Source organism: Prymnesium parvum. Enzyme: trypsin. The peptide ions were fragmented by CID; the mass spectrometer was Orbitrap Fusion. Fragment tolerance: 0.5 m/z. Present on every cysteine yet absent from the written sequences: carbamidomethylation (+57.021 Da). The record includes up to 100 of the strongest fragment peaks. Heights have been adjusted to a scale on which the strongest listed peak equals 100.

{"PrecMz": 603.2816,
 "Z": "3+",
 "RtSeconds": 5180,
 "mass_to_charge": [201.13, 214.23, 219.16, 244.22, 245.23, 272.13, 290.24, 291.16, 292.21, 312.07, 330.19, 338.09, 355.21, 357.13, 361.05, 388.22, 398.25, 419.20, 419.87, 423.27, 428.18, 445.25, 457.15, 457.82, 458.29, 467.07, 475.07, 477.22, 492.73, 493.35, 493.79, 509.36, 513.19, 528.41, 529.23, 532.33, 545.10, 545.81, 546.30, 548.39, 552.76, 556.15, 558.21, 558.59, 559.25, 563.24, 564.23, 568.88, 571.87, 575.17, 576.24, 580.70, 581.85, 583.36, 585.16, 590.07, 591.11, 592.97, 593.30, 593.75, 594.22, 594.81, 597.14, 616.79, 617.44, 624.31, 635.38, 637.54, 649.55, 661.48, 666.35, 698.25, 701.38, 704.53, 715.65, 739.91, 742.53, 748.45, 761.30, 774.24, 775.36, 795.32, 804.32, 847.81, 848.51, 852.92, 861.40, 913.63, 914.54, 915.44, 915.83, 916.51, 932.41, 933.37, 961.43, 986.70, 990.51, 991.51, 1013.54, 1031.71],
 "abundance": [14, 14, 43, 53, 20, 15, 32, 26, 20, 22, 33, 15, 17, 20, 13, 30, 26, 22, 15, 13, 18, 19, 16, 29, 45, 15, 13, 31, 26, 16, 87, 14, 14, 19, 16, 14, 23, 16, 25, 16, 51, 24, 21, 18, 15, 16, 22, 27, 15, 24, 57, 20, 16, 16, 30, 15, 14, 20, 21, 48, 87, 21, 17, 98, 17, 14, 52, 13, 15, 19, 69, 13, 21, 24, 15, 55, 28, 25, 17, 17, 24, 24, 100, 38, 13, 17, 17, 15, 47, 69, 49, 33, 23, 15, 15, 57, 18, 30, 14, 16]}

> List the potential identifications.
LSEFVGAGDALFHECR
Certainty: 0.99

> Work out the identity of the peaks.
201.13,b2
330.19,b3
477.22,b4
493.79,y13^3
552.76,y9^2
576.24,b5
616.79,y11^2
666.35,y12^2
739.91,y13^2
748.45,y5
761.30,b8
804.32,y14^2
847.81,y15^2
861.40,y6
932.41,y7
933.37,y7 M+1

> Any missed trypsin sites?
None.

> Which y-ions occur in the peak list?
y5, y6, y7, y9, y11, y12, y13, y14 and y15.

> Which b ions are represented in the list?
b2, b3, b4, b5 and b8.

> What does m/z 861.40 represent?
The ion at m/z 861.40 is y6, corresponding to the last 6 residues (LFHECR), charge 1+.